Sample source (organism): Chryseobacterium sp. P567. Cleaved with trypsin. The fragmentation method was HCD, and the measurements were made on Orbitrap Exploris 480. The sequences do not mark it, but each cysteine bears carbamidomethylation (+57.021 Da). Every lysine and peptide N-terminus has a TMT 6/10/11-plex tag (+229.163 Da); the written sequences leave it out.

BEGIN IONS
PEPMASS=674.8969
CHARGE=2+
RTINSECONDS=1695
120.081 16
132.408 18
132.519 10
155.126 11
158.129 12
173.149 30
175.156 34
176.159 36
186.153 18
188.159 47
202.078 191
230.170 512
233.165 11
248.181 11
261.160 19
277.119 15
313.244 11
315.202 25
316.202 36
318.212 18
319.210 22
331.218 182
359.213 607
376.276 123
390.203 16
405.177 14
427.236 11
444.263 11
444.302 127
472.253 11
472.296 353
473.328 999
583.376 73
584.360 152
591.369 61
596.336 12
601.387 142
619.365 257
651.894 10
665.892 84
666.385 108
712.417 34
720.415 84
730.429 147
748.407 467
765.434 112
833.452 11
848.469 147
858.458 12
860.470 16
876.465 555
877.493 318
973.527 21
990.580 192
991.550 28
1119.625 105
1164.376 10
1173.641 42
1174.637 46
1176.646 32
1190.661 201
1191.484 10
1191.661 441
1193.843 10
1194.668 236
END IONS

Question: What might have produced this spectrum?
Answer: EIFEQPK
Match confidence: very high, 99%

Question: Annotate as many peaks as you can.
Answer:
473.33: y2
359.21: b1
876.47: b5
230.17: intact tag
748.41: b4
472.30: b2
877.49: y5
619.37: b3
990.58: y6
331.22: a1
584.36: y3-17
730.43: y4
848.47: a5
601.39: y3
444.30: a2
376.28: y1
666.39: precursor-17^2
720.42: a4
665.89: precursor-18^2
583.38: y3-18
591.37: a3
712.42: y4-18
973.53: b6
261.16: IF internal
860.47: y5-17
390.20: IFE internal
120.08: immonium F
277.12: FE internal
405.18: FEQ internal
858.46: b5-18
233.17: IF-28 internal